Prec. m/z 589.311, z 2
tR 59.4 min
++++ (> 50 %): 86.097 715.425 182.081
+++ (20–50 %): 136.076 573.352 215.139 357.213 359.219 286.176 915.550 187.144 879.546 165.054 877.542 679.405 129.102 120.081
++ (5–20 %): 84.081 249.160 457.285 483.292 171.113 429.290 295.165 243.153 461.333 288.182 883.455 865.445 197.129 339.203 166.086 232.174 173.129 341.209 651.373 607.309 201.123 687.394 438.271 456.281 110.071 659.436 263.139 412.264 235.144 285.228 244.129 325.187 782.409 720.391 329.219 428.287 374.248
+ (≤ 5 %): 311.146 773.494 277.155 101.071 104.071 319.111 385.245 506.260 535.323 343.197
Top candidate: YIKDYVTLY - 0.98
Modifications: none; Chemical formula: C58H84N10O16; Intensity explained: 31%; Cleavages seen: 4 of 8; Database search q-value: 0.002; Taxon: Homo sapiens; Measured neutral mass: 1176.607 Da
Ion assignments: 84.081: immonium K-NH3, 86.097: immonium L/I, 136.076: immonium Y, 182.081: y1, 249.160: a2, 277.155: b2, 295.165: y2, 357.213: IKD internal, 506.260: KDYV internal, 782.409: b6, 865.445: b7-H2O, 883.455: b7

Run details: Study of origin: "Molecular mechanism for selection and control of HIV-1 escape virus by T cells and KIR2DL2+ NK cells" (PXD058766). The study covers Homo sapiens and Human immunodeficiency virus 1. Experimental condition: strain: CD4.221-C*12:02; material: B lymphoblastoid cells; treatment: HIV-1 NL4-3 PolV472A infection; genotype: virus Pol V472A mutant; time: 3 days post infection; extract: HLA class I peptides (W6/32 immunoprecipitation); fraction: odd fraction pool. The experiment did not involve protease digestion of the sample. MS/MS acquired on Q Exactive HF.